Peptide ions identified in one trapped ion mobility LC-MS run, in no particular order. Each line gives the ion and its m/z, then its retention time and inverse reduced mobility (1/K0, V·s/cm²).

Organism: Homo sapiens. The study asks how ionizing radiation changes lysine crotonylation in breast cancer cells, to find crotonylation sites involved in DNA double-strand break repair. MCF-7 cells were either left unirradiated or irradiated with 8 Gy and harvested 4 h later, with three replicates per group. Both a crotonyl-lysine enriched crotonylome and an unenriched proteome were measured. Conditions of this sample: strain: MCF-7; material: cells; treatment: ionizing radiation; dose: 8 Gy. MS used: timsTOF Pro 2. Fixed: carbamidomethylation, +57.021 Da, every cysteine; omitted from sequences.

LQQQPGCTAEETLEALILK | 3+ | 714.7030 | 78.2 min | 0.963
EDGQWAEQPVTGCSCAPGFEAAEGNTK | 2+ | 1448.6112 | 40.8 min | 1.342
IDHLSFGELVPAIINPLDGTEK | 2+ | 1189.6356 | 80.8 min | 1.301
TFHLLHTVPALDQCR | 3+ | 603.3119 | 35.0 min | 0.830
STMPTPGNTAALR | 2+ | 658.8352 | 19.9 min | 0.957
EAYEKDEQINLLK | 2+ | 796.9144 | 25.0 min | 1.091
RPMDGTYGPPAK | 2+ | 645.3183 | 7.0 min | 0.951
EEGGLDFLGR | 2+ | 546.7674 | 41.0 min | 0.868
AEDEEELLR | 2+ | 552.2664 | 18.2 min | 0.888
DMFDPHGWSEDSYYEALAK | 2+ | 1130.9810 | 63.4 min | 1.240
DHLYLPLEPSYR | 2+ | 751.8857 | 45.5 min | 1.033
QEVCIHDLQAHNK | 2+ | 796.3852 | 7.6 min | 1.056
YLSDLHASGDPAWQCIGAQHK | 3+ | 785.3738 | 33.8 min | 0.990
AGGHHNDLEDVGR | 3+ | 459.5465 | 1.8 min | 0.776
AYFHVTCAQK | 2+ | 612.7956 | 8.8 min | 0.933
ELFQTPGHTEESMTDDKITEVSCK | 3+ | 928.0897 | 34.3 min | 1.059
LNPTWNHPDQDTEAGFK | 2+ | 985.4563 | 24.8 min | 1.126
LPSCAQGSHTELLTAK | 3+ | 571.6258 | 16.5 min | 0.845
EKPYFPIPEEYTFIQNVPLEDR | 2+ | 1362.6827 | 76.2 min | 1.352
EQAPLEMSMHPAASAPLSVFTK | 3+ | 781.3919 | 59.3 min | 0.956
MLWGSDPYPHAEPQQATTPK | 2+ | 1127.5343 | 34.3 min | 1.240
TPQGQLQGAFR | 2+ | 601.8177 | 18.2 min | 0.903
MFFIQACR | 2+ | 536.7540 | 38.3 min | 0.877
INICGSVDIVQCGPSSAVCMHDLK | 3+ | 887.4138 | 52.4 min | 1.015
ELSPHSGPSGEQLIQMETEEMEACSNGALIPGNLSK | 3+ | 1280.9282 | 72.2 min | 1.154
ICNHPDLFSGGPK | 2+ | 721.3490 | 18.3 min | 1.020
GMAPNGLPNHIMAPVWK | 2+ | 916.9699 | 49.4 min | 1.157
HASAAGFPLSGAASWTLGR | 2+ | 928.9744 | 52.2 min | 1.151
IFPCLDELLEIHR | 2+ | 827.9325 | 75.1 min | 1.110
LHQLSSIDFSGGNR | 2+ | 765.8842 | 23.7 min | 1.026
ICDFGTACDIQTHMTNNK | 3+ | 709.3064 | 29.0 min | 0.895
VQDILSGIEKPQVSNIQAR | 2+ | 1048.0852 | 43.5 min | 1.236
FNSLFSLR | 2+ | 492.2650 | 46.8 min | 0.848
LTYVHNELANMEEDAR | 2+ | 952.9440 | 30.6 min | 1.157
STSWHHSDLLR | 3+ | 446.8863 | 8.8 min | 0.797
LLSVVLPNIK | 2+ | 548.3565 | 56.9 min | 0.883
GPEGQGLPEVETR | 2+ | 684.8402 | 19.6 min | 0.924
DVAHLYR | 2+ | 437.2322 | 8.8 min | 0.821
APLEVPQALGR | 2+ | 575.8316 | 33.8 min | 0.914
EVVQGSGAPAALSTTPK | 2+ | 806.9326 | 21.2 min | 1.063